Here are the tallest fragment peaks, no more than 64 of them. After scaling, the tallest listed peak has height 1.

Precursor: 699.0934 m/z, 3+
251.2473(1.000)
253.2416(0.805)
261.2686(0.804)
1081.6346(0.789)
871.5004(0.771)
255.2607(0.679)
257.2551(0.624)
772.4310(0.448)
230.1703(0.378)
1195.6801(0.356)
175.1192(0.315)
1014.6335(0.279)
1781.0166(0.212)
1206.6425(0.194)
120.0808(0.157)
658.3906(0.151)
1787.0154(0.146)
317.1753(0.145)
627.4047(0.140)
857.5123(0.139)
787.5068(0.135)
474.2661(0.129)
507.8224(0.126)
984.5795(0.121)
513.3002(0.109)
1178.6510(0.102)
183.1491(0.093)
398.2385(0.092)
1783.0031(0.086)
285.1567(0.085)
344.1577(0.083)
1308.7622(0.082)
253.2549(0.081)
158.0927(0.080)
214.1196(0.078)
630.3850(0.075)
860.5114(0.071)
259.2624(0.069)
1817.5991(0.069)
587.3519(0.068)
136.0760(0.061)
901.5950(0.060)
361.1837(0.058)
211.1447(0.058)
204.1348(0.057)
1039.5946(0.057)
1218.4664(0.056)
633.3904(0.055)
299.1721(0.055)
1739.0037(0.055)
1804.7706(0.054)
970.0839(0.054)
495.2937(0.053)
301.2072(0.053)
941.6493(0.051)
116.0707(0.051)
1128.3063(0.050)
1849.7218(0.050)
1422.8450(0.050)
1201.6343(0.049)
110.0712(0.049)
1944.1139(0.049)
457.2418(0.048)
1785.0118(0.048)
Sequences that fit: {"[+229.1629]-AK[+229.1629]EINPIVNAIIGER": 0.99}
Modified residues: a TMT 6/10/11-plex tag on the N-terminus and a TMT 6/10/11-plex tag on K2; Monoisotopic mass: 2094.2567 Da; Error: +0.8 ppm; Share of listed intensity explained: 42%; Backbone bonds with an ion: 12 of 14; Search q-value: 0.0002; Protein: Fatty acid amide hydrolase 2 (MGAL_10B065968, A0A8B6C851); Organism: Mytilus galloprovincialis; Observed mass: 2094.258 Da
Fragment matches:
251.2473(1.000) "none"
253.2416(0.805) "none"
261.2686(0.804) "none"
1081.6346(0.789) "y10"
871.5004(0.771) "y8"
255.2607(0.679) "none"
257.2551(0.624) "none"
772.4310(0.448) "y7"
230.1703(0.378) "cleaved tag"
1195.6801(0.356) "y11"
175.1192(0.315) "y1"
1014.6335(0.279) "b5"
1781.0166(0.212) "none"
1206.6425(0.194) "none"
120.0808(0.157) "none"
658.3906(0.151) "y6"
1787.0154(0.146) "none"
317.1753(0.145) "none"
627.4047(0.140) "none"
857.5123(0.139) "none"
787.5068(0.135) "b3"
474.2661(0.129) "y4"
507.8224(0.126) "b5++"
984.5795(0.121) "y9"
513.3002(0.109) "none"
1178.6510(0.102) "y11-NH3"
183.1491(0.093) "none"
398.2385(0.092) "internal IVNA"
1783.0031(0.086) "none"
285.1567(0.085) "internal VNA"
344.1577(0.083) "y3-NH3"
1308.7622(0.082) "y12"
253.2549(0.081) "none"
158.0927(0.080) "y1-NH3"
214.1196(0.078) "none"
630.3850(0.075) "none"
860.5114(0.071) "none"
259.2624(0.069) "none"
1817.5991(0.069) "none"
587.3519(0.068) "y5"
136.0760(0.061) "none"
901.5950(0.060) "none"
361.1837(0.058) "y3"
211.1447(0.058) "none"
204.1348(0.057) "none"
1039.5946(0.057) "none"
1218.4664(0.056) "none"
633.3904(0.055) "none"
299.1721(0.055) "internal NAI"
1739.0037(0.055) "none"
1804.7706(0.054) "none"
970.0839(0.054) "none"
495.2937(0.053) "internal PIVNA"
301.2072(0.053) "b1"
941.6493(0.051) "none"
116.0707(0.051) "none"
1128.3063(0.050) "none"
1849.7218(0.050) "none"
1422.8450(0.050) "none"
1201.6343(0.049) "none"
110.0712(0.049) "none"
1944.1139(0.049) "none"
457.2418(0.048) "y4-NH3"
1785.0118(0.048) "none"

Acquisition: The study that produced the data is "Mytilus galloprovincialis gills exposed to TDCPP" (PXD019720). Material from Mytilus galloprovincialis was analysed. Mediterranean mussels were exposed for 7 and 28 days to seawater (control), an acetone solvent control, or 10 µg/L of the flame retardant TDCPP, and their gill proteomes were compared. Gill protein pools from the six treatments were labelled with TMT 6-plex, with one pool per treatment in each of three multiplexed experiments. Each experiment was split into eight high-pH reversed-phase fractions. Sample conditions: run type: fraction series; material: gills; mixed conditions: control, solvent control (acetone) and TDCPP 10 µg/L at 7 and 28 days; extract: high pH reversed-phase peptide fraction; fraction: fraction 7. The enzyme used for digestion was trypsin. Which instrument? LTQ Orbitrap Elite.